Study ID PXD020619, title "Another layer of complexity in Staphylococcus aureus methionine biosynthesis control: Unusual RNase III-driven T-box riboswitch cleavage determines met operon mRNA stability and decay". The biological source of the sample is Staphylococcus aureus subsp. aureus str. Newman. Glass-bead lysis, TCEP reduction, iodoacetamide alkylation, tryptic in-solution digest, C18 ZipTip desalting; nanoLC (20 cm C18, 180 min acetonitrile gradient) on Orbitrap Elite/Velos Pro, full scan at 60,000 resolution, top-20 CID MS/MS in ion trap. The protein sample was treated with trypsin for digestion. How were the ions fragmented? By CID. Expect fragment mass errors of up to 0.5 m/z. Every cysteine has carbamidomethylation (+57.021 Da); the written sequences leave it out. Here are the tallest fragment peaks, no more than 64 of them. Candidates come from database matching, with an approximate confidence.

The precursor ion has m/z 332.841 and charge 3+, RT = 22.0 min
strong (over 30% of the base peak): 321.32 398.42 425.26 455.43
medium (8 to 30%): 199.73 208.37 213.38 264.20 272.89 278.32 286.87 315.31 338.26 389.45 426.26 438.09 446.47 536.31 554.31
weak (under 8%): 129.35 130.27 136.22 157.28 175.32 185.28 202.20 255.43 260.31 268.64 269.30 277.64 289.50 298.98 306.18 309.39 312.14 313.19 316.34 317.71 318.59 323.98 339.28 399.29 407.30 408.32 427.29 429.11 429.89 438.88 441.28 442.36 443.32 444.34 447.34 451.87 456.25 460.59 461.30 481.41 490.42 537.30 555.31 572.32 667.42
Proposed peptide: SNKLESYR, 0.99
Bond coverage: 7 of 7
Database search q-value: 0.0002
Protein match: DAHP synthetase-chorismate mutase (NWMN_1630, A0A0H3K927)
Location: 2-9
Order not fixed by the main ion series: none
Ions assigned: [(175.32, "y1"), (202.20, "b2"), (213.38, "b4-H2O^2+ or y3^2+"), (286.87, "b5^2+"), (321.32, "b6-H2O^2+"), (338.26, "y2"), (389.45, "y6-H2O^2+"), (398.42, "y6^2+"), (425.26, "y3"), (426.26, "y3 isotope"), (443.32, "b4"), (444.34, "b4 isotope"), (446.47, "y7-H2O^2+"), (455.43, "y7^2+"), (536.31, "y4-H2O"), (554.31, "y4"), (572.32, "b5"), (667.42, "y5")]